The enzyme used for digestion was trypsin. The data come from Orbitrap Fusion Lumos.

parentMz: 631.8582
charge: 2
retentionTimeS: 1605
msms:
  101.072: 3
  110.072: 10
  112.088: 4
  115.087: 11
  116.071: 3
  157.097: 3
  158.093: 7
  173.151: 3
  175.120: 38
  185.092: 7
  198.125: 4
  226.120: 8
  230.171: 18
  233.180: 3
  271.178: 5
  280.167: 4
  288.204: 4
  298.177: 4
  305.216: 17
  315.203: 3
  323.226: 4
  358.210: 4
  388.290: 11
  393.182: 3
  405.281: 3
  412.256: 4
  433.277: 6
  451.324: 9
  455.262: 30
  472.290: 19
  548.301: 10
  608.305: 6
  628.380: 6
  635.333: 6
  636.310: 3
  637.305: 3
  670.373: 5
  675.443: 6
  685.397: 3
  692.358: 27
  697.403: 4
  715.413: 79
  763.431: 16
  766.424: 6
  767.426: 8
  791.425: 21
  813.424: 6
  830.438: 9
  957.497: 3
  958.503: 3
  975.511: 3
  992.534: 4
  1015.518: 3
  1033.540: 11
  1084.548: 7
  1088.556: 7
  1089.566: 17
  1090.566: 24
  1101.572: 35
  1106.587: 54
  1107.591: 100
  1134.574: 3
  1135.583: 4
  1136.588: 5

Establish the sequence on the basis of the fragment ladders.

Precursor at m/z 631.8582 and 2+, hence neutral mass 1261.702 Da.

y series, reading in from the C-terminus, initial value water plus a proton (19.018):
y1 175.120: +156.102 = R
y2 288.204: +113.084 = L/I
y4 472.290: +184.086 = a gap that may be P + S (this step gives no order)
y ion 628.380: +156.090 = a gap that may be R, or G + V (this step gives no order)
y ion 715.413: +87.033 = S
y ion 830.438: +115.025 = D
The whole peptide (MH+) lies 432.27 above the last y ion, matching Q with the terminal +304.21

b ladder from the N-terminus, baseline proton = 1.007:
b1 433.277: +432.270 = Q with the terminal +304.21
b2 548.301: +115.024 = D
b3 635.333: +87.032 = S
b4 692.358: +57.025 = G
b5 791.425: +99.067 = V
b7 975.511: +184.086 = a gap that may be P + S (this step gives no order)
Beyond the last b ion, up to the whole peptide (MH+, less water): 269.19 = a gap that may be L/I + R (this step gives no order)

That gives [TMTpro]-QDSGV{184.086}LR; these steps do not settle the rest. L stands for leucine or isoleucine, which have the same mass.

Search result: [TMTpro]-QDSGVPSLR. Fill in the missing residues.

PS weighs 184.085, for the gap of 184.086.
Peptide mass: 1261.695 Da (calculated).

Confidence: 99%
Interpreted peaks:
immonium Q: 101.07
immonium R-NH3: 112.09
y1-NH3: 158.09
y1: 175.12
y2-NH3: 271.18
int PSL-H2O: 280.17
y2: 288.20
int PSL: 298.18
intact tag: 305.22
y7^2+: 358.21
a1: 405.28
b1: 433.28
y4-NH3: 455.26
y4: 472.29
b2: 548.30
y6: 628.38
b3: 635.33
b4: 692.36
y7-H2O: 697.40
y7: 715.41
a5: 763.43
b5: 791.43
y8: 830.44
b7-H2O: 957.50
b7: 975.51